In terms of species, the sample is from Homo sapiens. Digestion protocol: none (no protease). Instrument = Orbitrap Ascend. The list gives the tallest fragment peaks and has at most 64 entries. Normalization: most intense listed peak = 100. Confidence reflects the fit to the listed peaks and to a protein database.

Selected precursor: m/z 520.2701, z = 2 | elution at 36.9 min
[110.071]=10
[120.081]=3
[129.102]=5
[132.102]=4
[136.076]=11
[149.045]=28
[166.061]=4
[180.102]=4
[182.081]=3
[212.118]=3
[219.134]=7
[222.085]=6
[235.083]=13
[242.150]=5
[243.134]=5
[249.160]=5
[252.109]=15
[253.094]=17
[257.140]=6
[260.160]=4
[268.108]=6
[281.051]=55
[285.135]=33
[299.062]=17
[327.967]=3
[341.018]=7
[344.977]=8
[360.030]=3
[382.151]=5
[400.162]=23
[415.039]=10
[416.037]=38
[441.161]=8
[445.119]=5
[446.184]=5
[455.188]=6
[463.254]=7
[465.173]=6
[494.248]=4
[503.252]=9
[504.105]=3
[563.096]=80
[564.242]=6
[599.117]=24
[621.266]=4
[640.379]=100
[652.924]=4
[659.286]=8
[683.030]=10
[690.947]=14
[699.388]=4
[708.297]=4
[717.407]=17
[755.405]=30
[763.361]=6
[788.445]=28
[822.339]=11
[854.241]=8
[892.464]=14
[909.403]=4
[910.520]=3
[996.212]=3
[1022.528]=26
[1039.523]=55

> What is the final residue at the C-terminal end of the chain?
Valine, V.

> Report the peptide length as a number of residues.
Residue count: 9.

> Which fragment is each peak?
[(219.134, "y2 +TV"), (640.379, "y6"), (755.405, "y7 +D"), (892.464, "y8 +H"), (285.135, "b2 +FH"), (400.162, "b3 +D"), (382.151, "b3-H2O"), (257.140, "a2"), (110.071, "immonium H"), (120.081, "immonium F")]

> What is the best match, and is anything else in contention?
FHDPAPRTV (99%)

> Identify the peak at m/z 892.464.
That's y8 at m/z 892.464, in other words the last 8 residues (HDPAPRTV), charge 1+.

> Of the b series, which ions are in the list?
b2 and b3.

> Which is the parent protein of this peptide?
Vinexin (SORBS3, O60504), residues 50 to 58.

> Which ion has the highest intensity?
m/z 640.379 represents y6, namely the last 6 residues (PAPRTV), charge 1+.